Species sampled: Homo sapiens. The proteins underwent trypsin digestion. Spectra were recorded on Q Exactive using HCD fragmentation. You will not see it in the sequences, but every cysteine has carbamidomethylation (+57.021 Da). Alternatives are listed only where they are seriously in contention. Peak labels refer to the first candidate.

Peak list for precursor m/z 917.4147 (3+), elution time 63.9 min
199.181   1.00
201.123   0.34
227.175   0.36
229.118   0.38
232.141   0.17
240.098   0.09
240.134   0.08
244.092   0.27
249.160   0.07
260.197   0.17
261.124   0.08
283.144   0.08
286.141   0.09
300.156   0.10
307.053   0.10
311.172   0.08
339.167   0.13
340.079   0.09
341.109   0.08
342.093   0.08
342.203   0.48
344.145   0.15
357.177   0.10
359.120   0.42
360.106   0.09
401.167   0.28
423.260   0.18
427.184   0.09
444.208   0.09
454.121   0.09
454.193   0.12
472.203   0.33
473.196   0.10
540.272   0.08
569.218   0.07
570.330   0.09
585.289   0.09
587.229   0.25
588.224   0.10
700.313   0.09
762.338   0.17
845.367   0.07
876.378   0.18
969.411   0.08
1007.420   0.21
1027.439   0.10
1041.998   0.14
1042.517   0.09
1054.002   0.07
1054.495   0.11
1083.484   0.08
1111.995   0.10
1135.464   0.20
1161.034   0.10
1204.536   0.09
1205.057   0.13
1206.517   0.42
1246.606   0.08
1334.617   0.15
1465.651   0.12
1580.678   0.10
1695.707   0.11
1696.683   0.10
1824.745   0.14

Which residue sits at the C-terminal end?
K (lysine).

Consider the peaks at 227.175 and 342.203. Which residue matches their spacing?
Observed difference: 115.028. Matching residue: aspartate (D). Residue mass: 115.027.

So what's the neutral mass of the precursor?
M = (m/z − 1.00728) × 3 = 2749.222 Da.

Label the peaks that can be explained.
199.181 a2 | 342.203 b3 | 359.120 internal DAGD | 227.175 b2 | 401.167 internal GDLD | 244.092 internal DAG | 423.260 y3 | 260.197 y2 | 344.145 internal DLD | 1824.745 y14 | 1465.651 y11 | 1695.707 y13 | 357.177 y5-NH3^2+ | 1580.678 y12 | 300.156 internal LDA | 585.289 b6 | 360.106 internal EDD | 286.141 internal GDL | 570.330 y4 | 1083.484 y17^2+ | 969.411 y15^2+ | 342.093 internal EDD-H2O

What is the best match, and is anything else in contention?
LLDAGDLDIEDDM[Oxidation]KAQM[Oxidation]NCFYLK (very strong, 99%)